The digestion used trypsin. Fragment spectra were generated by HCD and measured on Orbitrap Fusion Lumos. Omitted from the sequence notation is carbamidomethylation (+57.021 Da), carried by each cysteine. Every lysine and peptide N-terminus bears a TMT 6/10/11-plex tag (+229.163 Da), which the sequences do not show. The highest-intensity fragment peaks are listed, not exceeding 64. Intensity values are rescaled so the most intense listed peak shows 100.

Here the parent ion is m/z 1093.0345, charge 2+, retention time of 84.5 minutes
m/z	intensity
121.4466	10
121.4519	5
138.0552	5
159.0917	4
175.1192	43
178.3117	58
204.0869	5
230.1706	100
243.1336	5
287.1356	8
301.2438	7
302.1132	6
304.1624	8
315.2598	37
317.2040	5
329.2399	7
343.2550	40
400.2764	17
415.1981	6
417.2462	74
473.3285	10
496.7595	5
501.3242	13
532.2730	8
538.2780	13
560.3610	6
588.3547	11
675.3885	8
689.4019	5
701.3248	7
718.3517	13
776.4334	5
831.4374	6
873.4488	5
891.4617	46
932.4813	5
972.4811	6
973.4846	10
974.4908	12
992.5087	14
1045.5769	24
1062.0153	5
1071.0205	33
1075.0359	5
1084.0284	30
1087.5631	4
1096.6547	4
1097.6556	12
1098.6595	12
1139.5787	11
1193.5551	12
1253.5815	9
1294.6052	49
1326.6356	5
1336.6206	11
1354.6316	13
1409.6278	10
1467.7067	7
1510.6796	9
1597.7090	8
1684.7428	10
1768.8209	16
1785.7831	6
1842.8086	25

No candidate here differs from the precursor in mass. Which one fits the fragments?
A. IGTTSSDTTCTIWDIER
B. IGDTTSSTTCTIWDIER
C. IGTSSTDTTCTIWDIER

Answer: C, IGTSSTDTTCTIWDIER. Matched b and y ion counts: 24 for A, 19 for B and 27 for C.

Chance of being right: 99%
Fragment assignments: 159.0917 imm. W, 175.1192 y1, 230.1706 intact tag, 243.1336 internal IE, 287.1356 y2-NH3, 302.1132 internal WD, 304.1624 y2, 315.2598 a1, 343.2550 b1, 400.2764 b2, 415.1981 internal IWD, 417.2462 y3, 473.3285 a3, 501.3242 b3, 532.2730 y4, 560.3610 a4, 588.3547 b4, 675.3885 b5, 701.3248 y5-NH3, 718.3517 y5, 776.4334 b6, 831.4374 y6, 873.4488 b7-H2O, 891.4617 b7, 932.4813 y7, 974.4908 b8-H2O, 992.5087 b8, 1084.0284 parent-H2O^2, 1193.5551 y9, 1253.5815 b10, 1294.6052 y10, 1326.6356 a11, 1336.6206 b11-H2O, 1354.6316 b11, 1409.6278 y11, 1467.7067 b12, 1510.6796 y12, 1597.7090 y13, 1684.7428 y14, 1768.8209 b14, 1785.7831 y15, 1842.8086 y16